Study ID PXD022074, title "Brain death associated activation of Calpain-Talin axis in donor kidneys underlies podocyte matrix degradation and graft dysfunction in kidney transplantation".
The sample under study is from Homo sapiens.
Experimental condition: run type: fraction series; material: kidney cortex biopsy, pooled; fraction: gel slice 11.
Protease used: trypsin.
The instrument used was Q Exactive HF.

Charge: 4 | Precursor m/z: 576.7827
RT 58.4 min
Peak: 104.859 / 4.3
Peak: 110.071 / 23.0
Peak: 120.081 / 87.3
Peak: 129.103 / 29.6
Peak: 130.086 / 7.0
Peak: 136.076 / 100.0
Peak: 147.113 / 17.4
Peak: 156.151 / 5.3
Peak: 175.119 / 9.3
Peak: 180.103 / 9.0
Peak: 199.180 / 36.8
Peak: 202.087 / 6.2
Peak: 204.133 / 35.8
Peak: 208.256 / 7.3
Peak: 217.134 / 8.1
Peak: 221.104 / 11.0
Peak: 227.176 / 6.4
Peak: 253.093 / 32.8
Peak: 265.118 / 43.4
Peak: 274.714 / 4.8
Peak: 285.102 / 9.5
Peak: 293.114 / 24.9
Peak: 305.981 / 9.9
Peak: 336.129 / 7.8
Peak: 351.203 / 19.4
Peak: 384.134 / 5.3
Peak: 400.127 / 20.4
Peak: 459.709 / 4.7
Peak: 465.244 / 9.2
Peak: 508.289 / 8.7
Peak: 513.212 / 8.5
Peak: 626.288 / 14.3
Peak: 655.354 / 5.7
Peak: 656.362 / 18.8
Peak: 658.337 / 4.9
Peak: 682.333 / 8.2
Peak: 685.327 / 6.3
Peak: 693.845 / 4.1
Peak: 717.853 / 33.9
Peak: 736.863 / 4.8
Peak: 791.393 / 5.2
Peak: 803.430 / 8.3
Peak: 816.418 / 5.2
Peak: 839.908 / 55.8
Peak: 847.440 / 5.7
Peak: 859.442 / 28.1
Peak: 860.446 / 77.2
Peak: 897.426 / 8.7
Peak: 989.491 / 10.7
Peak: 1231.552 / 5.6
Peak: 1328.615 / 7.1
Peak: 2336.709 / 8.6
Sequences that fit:
  IIM[Oxidation]HDPFAMRPFFGYNFGK: 0.99
Formula: C110H154N26O25S2
Matched intensity: 62%
Cleavages seen: 12 of 18
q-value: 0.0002
From protein: Phosphoenolpyruvate carboxykinase, cytosolic [GTP] (PCK1, P35558)
Species: Homo sapiens
Precursor neutral mass: 2303.102 Da
Order taken from the database: M3-H4, M9-F12, G14-Y15
Labelled peaks: 110.07 (immonium H) | 120.08 (immonium F) | 129.10 (y1-H2O) | 130.09 (y1-NH3) | 136.08 (immonium Y) | 147.11 (y1) | 199.18 (a2) | 204.13 (y2) | 227.18 (b2) | 253.09 (int(HD)) | 285.10 (int(M[Oxidation]H)) | 351.20 (y3) | 400.13 (int(M[Oxidation]HD)) | 465.24 (y4) | 513.21 (int(IM[Oxidation]HD)) | 626.29 (b5) | 682.33 (y11^2+) | 685.33 (y6) | 717.85 (y12^2+) | 736.86 (b12^2+) | 791.39 (y13^2+) | 839.91 (y14^2+) | 897.43 (y15^2+)